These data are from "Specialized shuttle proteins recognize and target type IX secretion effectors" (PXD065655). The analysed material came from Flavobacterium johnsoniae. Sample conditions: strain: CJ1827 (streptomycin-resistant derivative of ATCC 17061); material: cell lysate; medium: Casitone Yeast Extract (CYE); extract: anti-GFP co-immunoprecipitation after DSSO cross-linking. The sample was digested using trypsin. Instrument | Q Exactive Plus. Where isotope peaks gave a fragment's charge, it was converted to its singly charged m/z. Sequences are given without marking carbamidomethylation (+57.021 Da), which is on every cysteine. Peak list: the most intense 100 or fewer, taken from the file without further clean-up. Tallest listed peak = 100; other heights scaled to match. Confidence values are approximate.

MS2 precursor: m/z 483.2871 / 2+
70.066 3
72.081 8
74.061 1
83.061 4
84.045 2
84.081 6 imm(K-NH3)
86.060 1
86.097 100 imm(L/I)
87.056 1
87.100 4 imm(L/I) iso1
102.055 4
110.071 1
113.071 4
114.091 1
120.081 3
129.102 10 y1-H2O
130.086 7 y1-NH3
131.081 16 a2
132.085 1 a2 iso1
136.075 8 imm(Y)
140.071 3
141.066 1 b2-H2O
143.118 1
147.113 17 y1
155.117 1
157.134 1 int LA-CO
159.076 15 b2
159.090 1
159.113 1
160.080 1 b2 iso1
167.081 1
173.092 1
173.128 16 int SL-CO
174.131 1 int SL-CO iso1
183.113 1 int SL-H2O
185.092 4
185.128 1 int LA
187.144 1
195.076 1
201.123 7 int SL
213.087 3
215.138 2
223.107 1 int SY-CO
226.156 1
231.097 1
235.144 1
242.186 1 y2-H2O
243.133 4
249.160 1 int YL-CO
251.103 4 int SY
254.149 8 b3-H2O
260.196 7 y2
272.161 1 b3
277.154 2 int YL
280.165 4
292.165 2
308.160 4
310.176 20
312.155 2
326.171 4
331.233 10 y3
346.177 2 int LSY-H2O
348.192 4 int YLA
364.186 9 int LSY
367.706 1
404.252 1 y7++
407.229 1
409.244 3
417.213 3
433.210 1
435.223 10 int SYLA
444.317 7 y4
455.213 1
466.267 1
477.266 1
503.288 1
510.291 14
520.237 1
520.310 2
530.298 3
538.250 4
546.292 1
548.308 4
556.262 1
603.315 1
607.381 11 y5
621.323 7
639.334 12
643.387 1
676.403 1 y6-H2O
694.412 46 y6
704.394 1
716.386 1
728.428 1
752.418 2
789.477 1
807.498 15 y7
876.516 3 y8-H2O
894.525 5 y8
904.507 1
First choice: ASLSYLALK
Probability: 99%
Modifications: none; Elemental formula: C45H76N10O13; Monoisotopic mass: 964.5593 Da; Mass error: +0.3 ppm; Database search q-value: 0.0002; Measured neutral mass: 964.560 Da